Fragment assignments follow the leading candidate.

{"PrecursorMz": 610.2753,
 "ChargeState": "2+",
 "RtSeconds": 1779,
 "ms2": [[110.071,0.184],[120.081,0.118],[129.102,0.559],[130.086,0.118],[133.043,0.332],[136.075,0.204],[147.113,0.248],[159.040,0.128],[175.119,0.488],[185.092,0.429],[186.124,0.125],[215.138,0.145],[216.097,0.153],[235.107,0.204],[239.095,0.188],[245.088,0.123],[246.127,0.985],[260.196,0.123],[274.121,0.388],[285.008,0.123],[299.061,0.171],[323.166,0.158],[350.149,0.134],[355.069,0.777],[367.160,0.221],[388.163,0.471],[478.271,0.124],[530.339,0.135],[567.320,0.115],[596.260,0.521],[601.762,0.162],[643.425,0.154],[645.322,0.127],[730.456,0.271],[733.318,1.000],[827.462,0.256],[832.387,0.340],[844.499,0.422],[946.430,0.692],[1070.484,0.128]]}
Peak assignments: 175.119 is y1 | 596.260 is y4 | 733.318 is y5 | 367.160 is y5^2 | 832.387 is y6 | 946.430 is y7 | 274.121 is b2 | 388.163 is b3 | 133.043 is a1 | 246.127 is a2 | 601.762 is p-17^2 | 110.071 is H immonium | 120.081 is F immonium
Proposed peptide: C[Carbamidomethyl]LNVHC[Carbamidomethyl]NFR
Confidence in the match: 99%
Elemental formula: C50H78N18O14S2; Monoisotopic mass: 1218.5386 Da; Mass error: -2.1 ppm; Intensity explained: 50%; Cleavages seen: 5 of 8; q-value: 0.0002; Protein match: C3H1-type domain-containing protein (GEV33_011358, A0A8J6HBZ5); Protein positions: 50-58; Observed mass: 1218.536 Da

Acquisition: Sample origin: Tenebrio molitor. Sample conditions: material: ovary; time: 1 days post-eclosion. Digestion protease: trypsin. Spectra from Q Exactive HF, fragmentation method HCD.